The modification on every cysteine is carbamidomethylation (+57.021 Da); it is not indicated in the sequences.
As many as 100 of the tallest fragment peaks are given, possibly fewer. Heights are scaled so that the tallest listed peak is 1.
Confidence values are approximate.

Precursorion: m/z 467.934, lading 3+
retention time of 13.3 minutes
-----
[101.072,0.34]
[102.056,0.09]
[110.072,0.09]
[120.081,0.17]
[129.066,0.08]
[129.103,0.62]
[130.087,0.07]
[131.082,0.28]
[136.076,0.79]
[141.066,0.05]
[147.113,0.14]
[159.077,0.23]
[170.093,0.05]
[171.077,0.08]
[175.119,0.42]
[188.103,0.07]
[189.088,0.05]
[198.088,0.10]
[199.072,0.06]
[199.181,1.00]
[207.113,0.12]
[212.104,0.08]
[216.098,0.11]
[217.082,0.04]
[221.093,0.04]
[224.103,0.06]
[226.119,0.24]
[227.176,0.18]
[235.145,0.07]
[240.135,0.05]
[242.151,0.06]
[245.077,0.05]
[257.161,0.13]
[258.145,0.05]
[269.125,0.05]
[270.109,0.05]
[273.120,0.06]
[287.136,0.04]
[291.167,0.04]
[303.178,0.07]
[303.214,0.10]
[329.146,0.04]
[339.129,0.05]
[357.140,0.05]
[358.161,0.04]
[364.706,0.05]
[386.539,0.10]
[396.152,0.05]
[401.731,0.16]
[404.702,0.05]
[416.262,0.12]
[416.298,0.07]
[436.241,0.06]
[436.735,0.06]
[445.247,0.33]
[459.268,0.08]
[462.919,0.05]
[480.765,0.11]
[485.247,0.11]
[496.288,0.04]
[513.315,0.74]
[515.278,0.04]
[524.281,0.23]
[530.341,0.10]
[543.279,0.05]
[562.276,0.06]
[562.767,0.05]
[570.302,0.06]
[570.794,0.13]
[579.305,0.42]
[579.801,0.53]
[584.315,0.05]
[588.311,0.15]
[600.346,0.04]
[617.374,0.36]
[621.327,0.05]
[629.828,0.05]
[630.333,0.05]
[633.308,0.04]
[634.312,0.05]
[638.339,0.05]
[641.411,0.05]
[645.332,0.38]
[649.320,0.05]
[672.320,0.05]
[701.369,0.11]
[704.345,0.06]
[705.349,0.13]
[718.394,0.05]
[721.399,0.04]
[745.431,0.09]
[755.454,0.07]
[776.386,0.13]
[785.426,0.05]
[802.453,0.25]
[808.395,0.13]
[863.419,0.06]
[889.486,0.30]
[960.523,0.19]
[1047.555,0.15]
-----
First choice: LIQSASGQSNLKR (very strong)
Matched intensity: 55% | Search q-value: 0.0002 | Protein match: Retinal dehydrogenase 1-like (LOC116308659, A0A6P8J5M4) | Location: 247-259 | Measured neutral mass: 1400.780 Da
Identified fragments:
m/z 175.119: y1
m/z 303.214: y2
m/z 416.298: y3
m/z 530.341: y4
m/z 617.374: y5
m/z 745.431: y6
m/z 802.453: y7
m/z 401.731: y7^2
m/z 889.486: y8
m/z 445.247: y8^2
m/z 960.523: y9
m/z 480.765: y9^2
m/z 1047.555: y10
m/z 524.281: y10^2
m/z 588.311: y11^2
m/z 227.176: b2
m/z 513.315: y4-NH3
m/z 257.161: y4-NH3^2
m/z 364.706: y6-NH3^2
m/z 436.241: y8-H2O^2
m/z 436.735: y8-NH3^2
m/z 515.278: y10-H2O^2
m/z 579.305: y11-H2O^2
m/z 579.801: y11-NH3^2
m/z 199.181: a2
m/z 131.082: internal-SA-CO
m/z 141.066: internal-SA-H2O
m/z 159.077: internal-SA
m/z 188.103: internal-QS-CO
m/z 198.088: internal-QS-H2O
m/z 216.098: internal-QS
m/z 242.151: internal-IQ
m/z 269.125: internal-QSA-H2O
m/z 273.120: internal-SGQ
m/z 287.136: internal-QSA
m/z 101.072: imm(Q)

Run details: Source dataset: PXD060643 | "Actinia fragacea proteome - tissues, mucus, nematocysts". Sample species: Actinia fragacea. Sample conditions: extract: SDT buffer protein extract, trypsin digest. Digestion: trypsin. Which instrument and fragmentation? Q Exactive HF and HCD.